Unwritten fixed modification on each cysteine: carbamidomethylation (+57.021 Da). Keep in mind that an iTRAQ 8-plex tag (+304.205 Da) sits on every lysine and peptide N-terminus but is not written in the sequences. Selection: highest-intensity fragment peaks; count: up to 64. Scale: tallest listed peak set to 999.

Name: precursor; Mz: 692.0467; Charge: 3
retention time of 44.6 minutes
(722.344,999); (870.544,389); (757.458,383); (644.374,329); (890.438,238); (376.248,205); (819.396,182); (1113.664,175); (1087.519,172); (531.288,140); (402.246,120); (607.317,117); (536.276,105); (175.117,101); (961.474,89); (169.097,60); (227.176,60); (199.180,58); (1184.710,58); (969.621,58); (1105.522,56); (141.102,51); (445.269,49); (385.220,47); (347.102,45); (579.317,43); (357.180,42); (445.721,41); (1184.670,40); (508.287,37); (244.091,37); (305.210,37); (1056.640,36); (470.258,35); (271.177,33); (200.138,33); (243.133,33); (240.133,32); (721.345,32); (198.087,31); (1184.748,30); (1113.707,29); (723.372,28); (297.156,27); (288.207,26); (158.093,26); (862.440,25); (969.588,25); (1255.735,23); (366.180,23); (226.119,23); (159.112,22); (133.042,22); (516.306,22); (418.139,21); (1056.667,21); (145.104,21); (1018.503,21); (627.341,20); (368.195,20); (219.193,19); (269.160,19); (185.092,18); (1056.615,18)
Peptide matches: {"ACADPAAGSVILLENLR": "confident"}
Mods: only the fixed ones; Molecular formula: C82[13C]7H152N25[15N]O28S; Theoretical neutral mass: 2073.1195 Da; Matched intensity: 89%; Bond coverage: 16 of 16; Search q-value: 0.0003; From protein: Phosphoglycerate kinase (PGK1, A0ABI7VS88); Protein positions: 107-123; Protein's organism: Felis catus; Observed mass: 2073.118 Da; Stretches of unproven order: none
Annotated peaks: 722.344 b4, 870.544 y7, 757.458 y6, 644.374 y5, 890.438 b6, 376.248 b1, 819.396 b5, 1113.664 y10, 1087.519 b9-H2O, 531.288 y4, 402.246 y3, 607.317 b3, 536.276 b2, 175.117 y1, 961.474 b7, 169.097 internal PA, 227.176 internal IL, 199.180 internal IL-CO, 1184.710 y11, 969.621 y8, 1105.522 b9, 141.102 internal PA-CO, 385.220 y3-NH3, 347.102 internal CAD, 579.317 a3, 357.180 internal LEN, 508.287 a2, 244.091 internal EN, 305.210 tag ion, 1056.640 y9, 470.258 internal LLEN, 271.177 y2-NH3, 243.133 internal LE, 240.133 internal PAA, 297.156 internal PAAG, 288.207 y2, 158.093 y1-NH3, 862.440 a6, 1255.735 y12, 133.042 Imm-C(cam), 1018.503 b8, 627.341 y5-NH3

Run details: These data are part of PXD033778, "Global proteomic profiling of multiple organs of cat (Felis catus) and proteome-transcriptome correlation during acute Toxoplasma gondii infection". The sample derives from Felis catus. Recorded for this sample: time: 7 days post-infection. Protease: trypsin. Instrument: TripleTOF 5600.